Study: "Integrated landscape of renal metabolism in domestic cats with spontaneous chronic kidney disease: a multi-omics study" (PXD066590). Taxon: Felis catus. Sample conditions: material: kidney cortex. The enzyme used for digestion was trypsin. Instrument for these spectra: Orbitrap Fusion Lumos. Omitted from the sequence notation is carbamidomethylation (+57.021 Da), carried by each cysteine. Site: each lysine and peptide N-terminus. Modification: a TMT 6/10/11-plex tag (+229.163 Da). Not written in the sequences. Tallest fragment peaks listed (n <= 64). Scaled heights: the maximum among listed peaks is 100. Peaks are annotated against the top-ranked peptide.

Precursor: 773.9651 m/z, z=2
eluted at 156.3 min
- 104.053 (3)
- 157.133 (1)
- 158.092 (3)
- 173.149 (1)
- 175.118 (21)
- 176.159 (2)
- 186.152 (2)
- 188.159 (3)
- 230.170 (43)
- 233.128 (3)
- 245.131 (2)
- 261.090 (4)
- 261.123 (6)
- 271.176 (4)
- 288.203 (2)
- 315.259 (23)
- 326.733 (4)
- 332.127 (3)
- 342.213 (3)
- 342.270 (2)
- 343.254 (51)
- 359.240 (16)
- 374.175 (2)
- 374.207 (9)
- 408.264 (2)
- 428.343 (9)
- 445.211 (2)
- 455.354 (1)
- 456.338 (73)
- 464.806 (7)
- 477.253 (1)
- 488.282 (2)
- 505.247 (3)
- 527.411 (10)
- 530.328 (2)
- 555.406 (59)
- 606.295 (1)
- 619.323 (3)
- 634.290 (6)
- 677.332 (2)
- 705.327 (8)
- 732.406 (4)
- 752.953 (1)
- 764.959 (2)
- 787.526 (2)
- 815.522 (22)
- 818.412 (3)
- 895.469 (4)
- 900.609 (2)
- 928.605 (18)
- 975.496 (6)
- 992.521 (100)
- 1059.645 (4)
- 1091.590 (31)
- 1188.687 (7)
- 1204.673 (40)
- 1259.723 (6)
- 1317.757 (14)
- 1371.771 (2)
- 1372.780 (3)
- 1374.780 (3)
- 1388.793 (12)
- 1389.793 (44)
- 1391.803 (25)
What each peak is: 992.521 y8, 456.338 b2, 555.406 b3, 343.254 b1, 230.170 intact tag, 1204.673 y10, 1091.590 y9, 315.259 a1, 815.522 b5, 175.118 y1, 928.605 b6, 359.240 y3, 527.411 a3, 374.207 internal PYL, 428.343 a2, 705.327 internal PYLMEA, 1188.687 b8, 261.123 internal PY, 634.290 internal PYLME, 1259.723 b9, 975.496 y8-NH3, 1059.645 b7, 895.469 y7, 271.176 y2-NH3, 732.406 y6, 261.090 internal ME, 332.127 internal MEA, 342.213 y3-NH3, 158.092 y1-NH3, 233.128 internal PY-CO, 104.053 imm(M), 619.323 y5, 505.247 internal PYLM, 787.526 a5, 445.211 internal LMEA, 900.609 a6, 288.203 y2, 764.959 precursor-H2O++, 488.282 y4, 374.175 internal LME, 245.131 internal LM
Best match: LLVPYLMEAIR
Confidence in the match: firm
Other contenders: none found
Modifications: only the fixed ones; Calculated monoisotopic mass: 1545.9156 Da; Explained intensity: 82%; Bonds covered: 10 of 10; Protein match: 3-hydroxyacyl-CoA dehydrogenase (HADH, A0ABI7YAW0); Protein positions: 228-238; Precursor neutral mass: 1545.916 Da; Order not shown by the fragments: none